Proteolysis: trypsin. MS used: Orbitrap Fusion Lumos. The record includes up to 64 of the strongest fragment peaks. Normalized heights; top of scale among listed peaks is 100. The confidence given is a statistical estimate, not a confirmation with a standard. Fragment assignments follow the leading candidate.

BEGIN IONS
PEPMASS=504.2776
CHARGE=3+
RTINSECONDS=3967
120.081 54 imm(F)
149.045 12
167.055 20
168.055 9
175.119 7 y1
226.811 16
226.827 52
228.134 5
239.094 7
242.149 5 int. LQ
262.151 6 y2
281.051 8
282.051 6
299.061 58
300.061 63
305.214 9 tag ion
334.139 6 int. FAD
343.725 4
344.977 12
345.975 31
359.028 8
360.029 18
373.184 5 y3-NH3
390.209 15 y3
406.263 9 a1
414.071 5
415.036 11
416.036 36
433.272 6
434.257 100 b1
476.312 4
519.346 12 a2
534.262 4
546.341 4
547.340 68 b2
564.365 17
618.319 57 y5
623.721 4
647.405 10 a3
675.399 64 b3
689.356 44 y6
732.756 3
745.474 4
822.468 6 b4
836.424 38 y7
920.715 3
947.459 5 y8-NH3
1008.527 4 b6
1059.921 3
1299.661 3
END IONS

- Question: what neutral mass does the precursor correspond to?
  1509.811 Da = 3 × (m/z − 1.00728).

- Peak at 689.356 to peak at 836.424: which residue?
  The gap equals 147.068 and corresponds to phenylalanine (F), which has a residue mass of 147.068.

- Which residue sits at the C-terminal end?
  Arginine, written R.

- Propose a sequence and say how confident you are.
  [TMTpro]-ELQFADLQSR
How sure: confident
Alternatives: none close

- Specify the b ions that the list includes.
  b1, b2, b3, b4 and b6.

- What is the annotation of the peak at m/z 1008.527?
  m/z 1008.527 is due to b6, that is, the first 6 residues (ELQFAD), charge 1+.